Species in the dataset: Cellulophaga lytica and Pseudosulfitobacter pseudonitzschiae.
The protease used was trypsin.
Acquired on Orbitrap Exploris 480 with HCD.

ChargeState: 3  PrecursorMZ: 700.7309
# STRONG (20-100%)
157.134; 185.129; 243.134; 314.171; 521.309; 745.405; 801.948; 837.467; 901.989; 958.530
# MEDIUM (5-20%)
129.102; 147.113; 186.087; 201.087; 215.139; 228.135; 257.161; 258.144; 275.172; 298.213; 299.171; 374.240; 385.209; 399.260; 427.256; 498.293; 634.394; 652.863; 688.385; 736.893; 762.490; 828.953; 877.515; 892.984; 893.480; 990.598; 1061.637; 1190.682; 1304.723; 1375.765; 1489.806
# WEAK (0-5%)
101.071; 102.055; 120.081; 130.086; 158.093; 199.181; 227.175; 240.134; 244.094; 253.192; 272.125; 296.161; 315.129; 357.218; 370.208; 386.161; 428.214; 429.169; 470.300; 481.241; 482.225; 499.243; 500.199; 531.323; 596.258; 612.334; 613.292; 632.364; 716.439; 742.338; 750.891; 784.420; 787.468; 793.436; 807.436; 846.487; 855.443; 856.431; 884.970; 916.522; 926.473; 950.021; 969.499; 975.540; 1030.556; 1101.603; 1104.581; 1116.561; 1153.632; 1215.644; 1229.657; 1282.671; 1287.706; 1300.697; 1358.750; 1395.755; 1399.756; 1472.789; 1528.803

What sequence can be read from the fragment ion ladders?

The precursor sits at m/z 700.7309 with charge 3+, so the neutral mass is 2099.171 Da.

y series, C-terminal residue first, counted from water plus a proton (19.018):
y1 147.113: +128.095 = K
y2 275.172: +128.059 = Q
y3 374.240: +99.068 = V
y4 521.309: +147.069 = F
y5 634.394: +113.085 = L/I
y6 762.490: +128.096 = K
y7 877.515: +115.025 = D
y8 990.598: +113.083 = L/I
y9 1061.637: +71.039 = A
y10 1190.682: +129.045 = E
y11 1304.723: +114.041 = N
y12 1375.765: +71.042 = A
y13 1489.806: +114.041 = N
From the final y ion to the whole peptide (MH+): 610.37 = a gap, not read here

b series, reading in from the N-terminus, initial value a proton (1.007):
b2 185.129: +184.122 = a gap that could be A + L/I
b3 298.213: +113.084 = L/I
b4 427.256: +129.043 = E
b5 498.293: +71.037 = A

Given the precursor mass, the b ion at 498.293 and the y ion at 1489.806 break bonds that are 113.09 apart: L/I

Partial sequence: <184.122>LEALNANEALDKLFVQK. Read L as L or I.

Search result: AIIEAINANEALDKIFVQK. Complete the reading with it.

AI accounts for the 184.122 gap (calc. 184.121).
Whole peptide: calculated 2099.163 Da, measured 2099.171.

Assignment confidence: confident
Marked peaks: 101.071 imm(Q), 102.055 imm(E), 120.081 imm(F), 129.102 y1-H2O, 130.086 y1-NH3, 147.113 y1, 157.134 a2, 158.093 internal NA-CO, 185.129 b2, 186.087 internal NA, 199.181 internal II-CO, 201.087 internal EA, 215.139 internal IE-CO, 227.175 internal II, 228.135 internal IN, 243.134 internal IE, 244.094 internal NE, 257.161 y2-H2O, 258.144 y2-NH3, 275.172 y2, 296.161 internal IEA-H2O, 298.213 b3, 299.171 internal AIN, 314.171 internal IEA, 315.129 internal ANE, 357.218 y3-NH3, 370.208 internal AINA, 374.240 y3, 399.260 a4, 427.256 b4, 428.214 internal EAIN, 470.300 a5, 498.293 b5, 521.309 y4, 531.323 y9++, 634.394 y5, 652.863 y11++, 688.385 y12++, 736.893 y13-NH3++, 745.405 y13++, 762.490 y6, 793.436 y14-NH3++, 801.948 y14++, 828.953 y15-NH3++, 837.467 y15++, 877.515 y7, 892.984 y16-H2O++, 893.480 b9-NH3, 901.989 y16++, 950.021 y17-NH3++, 958.530 y17++, 990.598 y8, 1061.637 y9, 1190.682 y10, 1287.706 y11-NH3, 1304.723 y11, 1375.765 y12, 1472.789 y13-NH3, 1489.806 y13